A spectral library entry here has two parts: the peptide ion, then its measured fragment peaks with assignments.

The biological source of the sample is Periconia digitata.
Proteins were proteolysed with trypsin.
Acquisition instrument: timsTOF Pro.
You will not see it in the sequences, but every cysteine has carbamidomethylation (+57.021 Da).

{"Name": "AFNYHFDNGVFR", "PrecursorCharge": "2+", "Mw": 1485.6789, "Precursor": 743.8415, "mz": [333.153, 592.314, 605.277, 633.272, 713.806, 734.837, 854.410, 976.480, 991.467, 1047.516, 1154.540, 1268.557, 1415.646, 1469.642, 1486.674], "ab": [1, 2, 2, 2, 2, 1, 7, 1, 7, 2, 4, 6, 5, 7, 100], "label": ["b3", "y5", "a5", "b5", "", "p-H2O++", "y7", "", "y8", "", "y9", "y10", "y11", "", "p"]}
Chance of being right: 99%